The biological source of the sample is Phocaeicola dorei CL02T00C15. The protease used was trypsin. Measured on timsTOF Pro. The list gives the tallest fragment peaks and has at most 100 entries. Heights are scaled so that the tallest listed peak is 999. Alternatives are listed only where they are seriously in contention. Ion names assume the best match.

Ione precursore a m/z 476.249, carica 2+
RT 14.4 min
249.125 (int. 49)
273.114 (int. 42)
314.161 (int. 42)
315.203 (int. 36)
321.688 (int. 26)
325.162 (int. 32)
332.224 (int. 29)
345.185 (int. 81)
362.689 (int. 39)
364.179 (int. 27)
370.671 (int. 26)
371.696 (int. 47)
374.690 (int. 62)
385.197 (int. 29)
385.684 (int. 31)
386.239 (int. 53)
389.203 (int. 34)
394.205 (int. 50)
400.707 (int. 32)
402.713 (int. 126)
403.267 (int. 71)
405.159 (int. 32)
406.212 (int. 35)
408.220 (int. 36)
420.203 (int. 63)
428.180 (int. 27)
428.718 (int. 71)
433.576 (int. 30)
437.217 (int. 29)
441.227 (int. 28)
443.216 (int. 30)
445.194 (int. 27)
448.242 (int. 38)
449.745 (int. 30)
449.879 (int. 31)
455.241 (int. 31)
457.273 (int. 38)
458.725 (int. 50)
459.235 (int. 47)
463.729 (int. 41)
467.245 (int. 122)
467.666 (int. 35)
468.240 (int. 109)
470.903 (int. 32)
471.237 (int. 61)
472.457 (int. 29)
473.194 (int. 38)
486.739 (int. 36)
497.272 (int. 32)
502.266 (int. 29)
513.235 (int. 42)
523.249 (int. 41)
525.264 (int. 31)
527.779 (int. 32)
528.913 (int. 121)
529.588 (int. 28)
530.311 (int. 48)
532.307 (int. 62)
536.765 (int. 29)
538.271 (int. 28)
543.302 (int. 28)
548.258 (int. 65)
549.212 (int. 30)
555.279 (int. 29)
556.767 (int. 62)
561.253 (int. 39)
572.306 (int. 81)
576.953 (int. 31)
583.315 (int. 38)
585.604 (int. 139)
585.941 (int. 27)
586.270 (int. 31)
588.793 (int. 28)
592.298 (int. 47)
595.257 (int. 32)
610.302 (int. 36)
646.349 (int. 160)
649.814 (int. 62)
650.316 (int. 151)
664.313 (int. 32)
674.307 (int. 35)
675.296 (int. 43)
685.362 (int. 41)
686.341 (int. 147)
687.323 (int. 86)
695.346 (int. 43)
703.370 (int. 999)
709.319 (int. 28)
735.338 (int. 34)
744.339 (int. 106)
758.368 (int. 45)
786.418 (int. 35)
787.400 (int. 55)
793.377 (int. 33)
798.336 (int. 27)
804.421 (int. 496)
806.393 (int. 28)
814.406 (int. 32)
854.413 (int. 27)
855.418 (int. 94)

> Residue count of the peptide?
9 amino acid residues.

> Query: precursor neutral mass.
Subtract 1.00728 from the m/z and multiply the result by 2: 950.483 Da.

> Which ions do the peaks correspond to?
b2: 249.125
y3-NH3: 315.203
y3: 332.224
y4-NH3: 386.239
y8-NH3++: 394.205
y8++: 402.713
y4: 403.267
parent-H2O++: 467.245
y5: 532.307
y6: 646.349
y7-H2O: 685.362
y7-NH3: 686.341
y7: 703.370
y8-H2O: 786.418
y8-NH3: 787.400
y8: 804.421

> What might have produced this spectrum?
  FTGNEAGKK, probability 99%

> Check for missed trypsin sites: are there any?
Cleavage was missed after K8, for a total of 1.

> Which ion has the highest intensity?
m/z: 703.370 | Ion: y7 | Description: the last 7 residues (GNEAGKK), charge 1+

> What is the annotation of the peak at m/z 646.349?
m/z 646.349 is y6: the last 6 residues (NEAGKK), charge 1+.

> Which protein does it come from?
Phosphoenolpyruvate carboxykinase (ATP) (pckA, A0A5C6KYV7), residues 519 to 527.